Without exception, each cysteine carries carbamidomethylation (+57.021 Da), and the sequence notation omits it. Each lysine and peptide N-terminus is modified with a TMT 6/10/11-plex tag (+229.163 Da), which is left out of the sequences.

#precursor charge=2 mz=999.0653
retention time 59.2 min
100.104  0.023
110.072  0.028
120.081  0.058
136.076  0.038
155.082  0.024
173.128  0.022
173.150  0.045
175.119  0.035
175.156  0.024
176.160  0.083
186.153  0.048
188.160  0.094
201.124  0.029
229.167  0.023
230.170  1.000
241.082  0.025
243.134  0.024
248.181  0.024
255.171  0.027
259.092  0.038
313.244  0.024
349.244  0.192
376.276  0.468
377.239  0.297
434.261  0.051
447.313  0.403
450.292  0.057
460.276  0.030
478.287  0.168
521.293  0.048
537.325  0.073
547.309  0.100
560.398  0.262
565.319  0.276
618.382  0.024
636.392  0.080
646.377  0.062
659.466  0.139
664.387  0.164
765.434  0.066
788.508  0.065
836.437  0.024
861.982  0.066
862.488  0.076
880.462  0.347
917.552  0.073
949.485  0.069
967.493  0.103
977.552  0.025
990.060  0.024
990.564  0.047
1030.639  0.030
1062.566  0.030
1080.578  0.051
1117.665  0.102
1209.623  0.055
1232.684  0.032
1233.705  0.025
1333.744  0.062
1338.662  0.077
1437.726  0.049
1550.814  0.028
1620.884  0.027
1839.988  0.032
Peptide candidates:
1) FTSVTDSLEQ[+0.9840]VLAK (99%)
Modified residues: deamidation on Q10 | Formula: C84[13C]8H151N17[15N]2O29 | Calculated monoisotopic mass: 1996.1134 Da | Explained intensity: 85% | Cleavages seen: 13 of 13 | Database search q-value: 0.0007 | Residues whose order the peaks leave open: none
Fragment matches: 376.276 [y1 +K], 447.313 [y2 +A], 560.398 [y3 +L], 659.466 [y4 +V], 788.508 [y5 +Q[+0.9840]], 917.552 [y6 +E], 1030.639 [y7 +L], 1117.665 [y8 +S], 1232.684 [y9 +D], 1333.744 [y10 +T], 1620.884 [y13 +TSV], 377.239 [b1 +F], 478.287 [b2 +T], 565.319 [b3 +S], 664.387 [b4 +V], 765.434 [b5 +T], 880.462 [b6 +D], 967.493 [b7 +S], 1080.578 [b8 +L], 1209.623 [b9 +E], 1338.662 [b10 +Q[+0.9840]], 1437.726 [b11 +V], 1550.814 [b12 +L], 460.276 [b2-H2O], 547.309 [b3-H2O], 646.377 [b4-H2O], 949.485 [b7-H2O], 1062.566 [b8-H2O], 349.244 [a1], 450.292 [a2], 537.325 [a3], 636.392 [a4], 990.060 [precursor-H2O(2+)], 173.128 [internal VT-CO], 201.124 [internal VT], 241.082 [internal EQ[+0.9840]-H2O], 243.134 [internal LE], 259.092 [internal EQ[+0.9840]], 120.081 [immonium F], 230.170 [tag ion], 990.564 [precursor-H2O(2+) M+1]

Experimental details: Species of origin: Mus musculus. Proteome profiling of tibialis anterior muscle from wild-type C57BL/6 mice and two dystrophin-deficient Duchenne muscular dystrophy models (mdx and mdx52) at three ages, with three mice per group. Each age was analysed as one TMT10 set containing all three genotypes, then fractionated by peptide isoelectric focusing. Sample details: strain: C57BL/6 background; material: tibialis anterior muscle; health: mixed: healthy and Duchenne muscular dystrophy models; multiplexed genotypes: wild type, mdx, mdx52 (3 mice each); fraction: IEF fraction 28. Protease for the digest: trypsin. Instrument used: Q Exactive. Fragmentation used: HCD.